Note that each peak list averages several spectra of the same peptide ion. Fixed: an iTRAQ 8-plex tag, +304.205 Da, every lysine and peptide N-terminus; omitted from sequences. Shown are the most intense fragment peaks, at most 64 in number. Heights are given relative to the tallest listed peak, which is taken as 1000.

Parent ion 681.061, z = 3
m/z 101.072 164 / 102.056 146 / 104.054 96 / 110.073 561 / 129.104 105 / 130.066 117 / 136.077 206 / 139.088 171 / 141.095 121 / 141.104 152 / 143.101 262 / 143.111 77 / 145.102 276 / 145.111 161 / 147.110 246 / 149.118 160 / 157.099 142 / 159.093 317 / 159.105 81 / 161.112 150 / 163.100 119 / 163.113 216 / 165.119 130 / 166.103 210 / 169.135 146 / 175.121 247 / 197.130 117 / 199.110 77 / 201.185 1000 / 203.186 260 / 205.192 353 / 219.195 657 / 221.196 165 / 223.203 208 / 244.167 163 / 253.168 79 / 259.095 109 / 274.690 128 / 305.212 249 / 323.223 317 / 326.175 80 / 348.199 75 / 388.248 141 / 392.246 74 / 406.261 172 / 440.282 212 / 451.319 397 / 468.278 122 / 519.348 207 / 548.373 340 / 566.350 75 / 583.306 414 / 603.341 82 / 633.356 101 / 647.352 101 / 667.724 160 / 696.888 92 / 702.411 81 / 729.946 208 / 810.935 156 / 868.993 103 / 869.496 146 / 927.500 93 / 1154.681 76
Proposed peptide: YDLRPSAWVTPK
Estimated probability: 99%
Elemental formula: C81[13C]14H149N23[15N]2O24; Calculated monoisotopic mass: 2040.1618 Da; Bonds covered: 6 of 11; Protein match: Glucans biosynthesis protein G (mdoG, P33136); Protein positions: 329-340; Protein's organism: Escherichia coli
Identified fragments: 583.306 b2, 451.319 y1, 548.373 y2, 159.093 Imm-W, 305.212 cleaved tag, 440.282 a1, 729.946 y10++, 136.077 Imm-Y, 274.690 y2++, 468.278 b1, 647.352 b8++, 696.888 b9++

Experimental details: The sample was taken from Escherichia coli. Peptides were fragmented with HCD.